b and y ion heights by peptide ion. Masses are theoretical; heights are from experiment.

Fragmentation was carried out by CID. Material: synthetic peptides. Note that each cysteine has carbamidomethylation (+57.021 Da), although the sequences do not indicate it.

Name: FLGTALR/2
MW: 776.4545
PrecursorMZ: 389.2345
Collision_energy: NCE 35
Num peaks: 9
175.119 30 y1
261.160 430 b2
288.203 10 y2
318.181 20 b3
359.240 30 y3
419.229 10 b4
460.288 20 y4
517.309 999 y5
630.393 30 y6

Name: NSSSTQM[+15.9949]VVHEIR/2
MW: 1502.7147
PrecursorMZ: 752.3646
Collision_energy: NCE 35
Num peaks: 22
288.203 333 y2
289.114 37 b3
417.246 296 y3
514.271 74 y8^2+
554.305 999 y4
564.795 74 y9^2+
605.253 74 b6
608.311 259 y10^2+
651.827 592 y11^2+
653.373 555 y5
665.309 74 b12^2+
695.343 259 y12^2+
851.356 185 b8
899.477 259 y7
950.425 148 b9
1027.535 148 y8
1087.484 222 b10
1128.583 148 y9
1215.615 74 y10
1216.526 296 b11
1302.647 74 y11
1329.610 185 b12

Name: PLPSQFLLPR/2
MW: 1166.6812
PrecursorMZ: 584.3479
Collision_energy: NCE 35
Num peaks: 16
211.144 100 b2
272.172 70 y2
385.256 90 y3
430.753 20 y7^2+
479.279 999 y8^2+
498.340 80 y4
523.287 20 b5
535.821 60 y9^2+
645.408 40 y5
670.356 30 b6
773.467 20 y6
783.440 70 b7
860.499 30 y7
896.524 70 b8
957.552 579 y8
993.577 10 b9

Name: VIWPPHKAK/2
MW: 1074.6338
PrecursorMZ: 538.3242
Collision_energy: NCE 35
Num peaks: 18
213.160 130 b2
218.150 20 y2
290.682 30 y5^2+
339.208 40 y6^2+
346.245 30 y3
399.239 170 b3
429.753 30 b7^2+
432.248 999 y7^2+
465.271 50 b8^2+
483.304 50 y4
488.790 80 y8^2+
496.292 50 b4
580.357 150 y5
677.409 989 y6
730.404 30 b6
858.498 50 b7
863.489 360 y7
929.536 120 b8

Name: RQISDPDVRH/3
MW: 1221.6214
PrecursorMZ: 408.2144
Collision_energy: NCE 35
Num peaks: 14
156.077 30 y1
206.127 80 y3^2+
243.145 20 b4^2+
285.167 10 b2
312.178 999 y2
369.680 20 y6^2+
398.251 30 b3
411.246 10 y3
485.283 10 b4
526.273 30 y4
534.283 50 b9^2+
600.310 430 b5
623.326 40 y5
812.390 30 b7

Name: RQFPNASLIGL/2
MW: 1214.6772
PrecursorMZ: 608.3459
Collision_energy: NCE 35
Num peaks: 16
189.123 20 y2
302.207 90 y3
415.292 20 y4
432.235 70 b3
457.746 230 b8^2+
502.324 50 y5
514.288 999 b9^2+
529.288 20 b4
542.799 400 b10^2+
714.368 50 b6
784.456 70 y8
801.400 50 b7
914.484 380 b8
931.525 20 y9
1027.568 90 b9
1084.590 30 b10

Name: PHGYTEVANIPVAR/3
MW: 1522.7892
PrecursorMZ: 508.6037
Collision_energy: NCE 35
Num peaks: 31
173.116 20 y3^2+
175.119 20 y1
221.642 110 y4^2+
228.106 20 b4^2+
235.119 10 b2
246.156 30 y2
278.184 20 y5^2+
335.206 30 y6^2+
343.151 20 b6^2+
345.224 40 y3
370.724 30 y7^2+
392.685 120 b7^2+
420.259 40 y8^2+
428.203 230 b8^2+
442.277 999 y4
455.204 10 b4
484.780 240 y9^2+
541.767 759 b10^2+
555.361 50 y5
556.251 20 b5
616.835 10 y11^2+
639.828 10 b12^2+
669.404 140 y6
675.346 20 b13^2+
685.294 50 b6
713.875 10 y13^2+
740.441 40 y7
784.362 60 b7
855.400 40 b8
969.442 80 b9
1082.526 40 b10

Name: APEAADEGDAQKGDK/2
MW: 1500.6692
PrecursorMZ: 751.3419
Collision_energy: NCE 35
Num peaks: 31
262.140 51 y2
298.140 341 b3
319.161 316 y3
369.177 215 b4
440.214 152 b5
447.256 190 y4
474.225 38 y9^2+
531.739 13 y10^2+
555.241 582 b6
567.257 89 y11^2+
575.315 76 y5
602.776 455 y12^2+
646.352 898 y6
667.297 417 y13^2+
678.289 291 b14^2+
684.284 253 b7
715.823 936 y14^2+
741.305 114 b8
761.379 76 y7
818.400 771 y8
856.332 569 b9
927.369 63 b10
947.443 999 y9
1055.428 215 b11
1062.470 885 y10
1133.507 569 y11
1183.523 228 b12
1204.544 417 y12
1240.544 63 b13
1333.587 177 y13
1355.571 240 b14

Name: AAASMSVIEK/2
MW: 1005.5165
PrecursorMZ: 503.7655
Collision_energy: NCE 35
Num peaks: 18
147.113 30 y1
214.119 70 b3
276.155 50 y2
353.694 10 y6^2+
389.239 90 y3
397.210 60 y7^2+
432.191 50 b5
432.728 999 y8^2+
468.247 80 y9^2+
488.308 110 y4
519.223 20 b6
575.340 130 y5
618.292 50 b7
706.380 20 y6
731.376 50 b8
793.412 180 y7
860.418 80 b9
864.450 190 y8